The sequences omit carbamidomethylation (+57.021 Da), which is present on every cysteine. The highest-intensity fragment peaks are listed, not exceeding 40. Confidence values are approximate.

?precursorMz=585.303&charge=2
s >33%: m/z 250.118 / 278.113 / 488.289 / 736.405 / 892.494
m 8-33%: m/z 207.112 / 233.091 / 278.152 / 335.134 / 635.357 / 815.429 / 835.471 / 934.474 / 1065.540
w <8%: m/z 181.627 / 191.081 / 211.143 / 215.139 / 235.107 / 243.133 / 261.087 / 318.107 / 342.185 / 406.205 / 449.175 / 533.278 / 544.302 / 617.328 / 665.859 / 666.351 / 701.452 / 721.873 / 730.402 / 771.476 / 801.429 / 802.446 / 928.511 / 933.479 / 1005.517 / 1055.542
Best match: NYGVTFPIMK - 99%
Molecular formula: C55H84N12O14S
Theoretical neutral mass: 1168.5951 Da
Share of listed intensity explained: 71%
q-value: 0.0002
Measured neutral mass: 1168.591 Da
Peptide ends: one end was not made by the enzyme
Residues the ladder does not order: N1-Y2, P7-I8, M9-K10
Marked peaks:
y2 +MK	278.152
y4 +PI	488.289
y5 +F	635.357
y6 +T	736.405
y7 +V	835.471
y8 +G	892.494
b2 +NY	278.113
b3 +G	335.134
b2-NH3	261.087
b3-NH3	318.107
a2	250.118
internal-PI	211.143
internal-PIM	342.185

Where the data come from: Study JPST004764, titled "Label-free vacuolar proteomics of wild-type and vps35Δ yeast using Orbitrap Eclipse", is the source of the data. This sample is of Saccharomyces cerevisiae origin. Experimental condition: strain: BY4741; material: isolated vacuoles; genotype: vps35 deletion; time: stationary phase. Protein digestion was performed with trypsin. Run on Orbitrap Eclipse, fragmented with HCD.